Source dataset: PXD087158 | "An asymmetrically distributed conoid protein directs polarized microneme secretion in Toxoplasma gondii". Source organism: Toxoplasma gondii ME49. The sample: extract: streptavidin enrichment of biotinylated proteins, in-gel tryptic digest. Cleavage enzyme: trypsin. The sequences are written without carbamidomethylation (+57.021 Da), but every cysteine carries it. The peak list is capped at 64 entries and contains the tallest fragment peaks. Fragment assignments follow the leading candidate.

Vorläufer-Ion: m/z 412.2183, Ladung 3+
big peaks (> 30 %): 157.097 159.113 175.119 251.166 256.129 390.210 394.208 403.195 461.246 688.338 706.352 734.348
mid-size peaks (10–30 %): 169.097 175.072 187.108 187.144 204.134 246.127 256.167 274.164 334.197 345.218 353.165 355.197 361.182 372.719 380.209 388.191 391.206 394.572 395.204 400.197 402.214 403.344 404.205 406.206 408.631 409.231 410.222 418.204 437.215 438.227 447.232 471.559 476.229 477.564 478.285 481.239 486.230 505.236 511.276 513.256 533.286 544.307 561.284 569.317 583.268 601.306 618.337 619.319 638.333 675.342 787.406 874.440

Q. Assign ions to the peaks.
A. 157.10 (b2+) | 175.12 (y1+) | 256.17 (b3+) | 390.21 (y3+) | 394.21 (y8-H2O++) | 461.25 (y4+) | 481.24 (y10-H2O++) | 601.31 (y6-H2O+) | 619.32 (y6+) | 688.34 (y7-H2O+) | 706.35 (y7+) | 787.41 (y8-H2O+) | 874.44 (y9-H2O+)

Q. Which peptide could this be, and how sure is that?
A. {"GVVSSVSGTATNR": "99%"}

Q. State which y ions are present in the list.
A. y1, y3, y4, y6 and y7.